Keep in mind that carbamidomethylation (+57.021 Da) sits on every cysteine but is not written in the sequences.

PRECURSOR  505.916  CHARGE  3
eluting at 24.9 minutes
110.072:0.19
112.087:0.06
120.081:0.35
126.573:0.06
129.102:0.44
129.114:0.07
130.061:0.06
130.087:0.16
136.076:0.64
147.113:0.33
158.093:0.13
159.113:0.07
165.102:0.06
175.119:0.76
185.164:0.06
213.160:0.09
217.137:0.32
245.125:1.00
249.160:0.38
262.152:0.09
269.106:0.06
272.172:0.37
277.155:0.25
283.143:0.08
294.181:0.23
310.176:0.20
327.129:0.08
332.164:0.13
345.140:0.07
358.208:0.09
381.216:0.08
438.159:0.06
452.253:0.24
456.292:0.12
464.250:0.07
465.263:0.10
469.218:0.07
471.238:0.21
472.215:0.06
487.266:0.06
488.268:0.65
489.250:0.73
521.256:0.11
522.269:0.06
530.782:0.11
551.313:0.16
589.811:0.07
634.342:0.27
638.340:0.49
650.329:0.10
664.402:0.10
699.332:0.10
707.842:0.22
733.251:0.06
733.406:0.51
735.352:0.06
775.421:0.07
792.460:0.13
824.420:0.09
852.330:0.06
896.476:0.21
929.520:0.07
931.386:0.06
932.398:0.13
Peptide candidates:
#1 TNEQ[Ammonia-loss]MHQLVAAYK (0.85)
#2 another sequence or form (0.15)
Modifications: ammonia loss on Q4
Formula: C66H102N18O21S
Explained intensity: 29%
Bonds covered: 11 of 12
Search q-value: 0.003
From protein: Annexin A6 (ANXA6, P08133)
Position in protein: 123-135
Precursor neutral mass: 1514.726 Da
Order not shown by the fragments: N2-E3
Marked peaks:
110.07	Imm-H
129.10	y1-H2O
130.09	y1-NH3
136.08	Imm-Y
147.11	y1
310.18	y2
327.13	b3-H2O
345.14	b3
381.22	y3
438.16	b4-H2O
452.25	y4
465.26	y8 2+
522.27	y9-NH3 2+
530.78	y9 2+
551.31	y5
664.40	y6
699.33	y12-NH3 2+
707.84	y12 2+
792.46	y7
852.33	b7
929.52	y8

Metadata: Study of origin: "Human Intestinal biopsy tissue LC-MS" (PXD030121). Origin (species): Homo sapiens. Recorded for this sample: material: colon biopsy tissue; clinical group: severe ulcerative colitis; treatment: none (no infliximab history). Proteins were subjected to digestion with trypsin. Mass spectrometer Orbitrap Exploris 480, fragmentation HCD.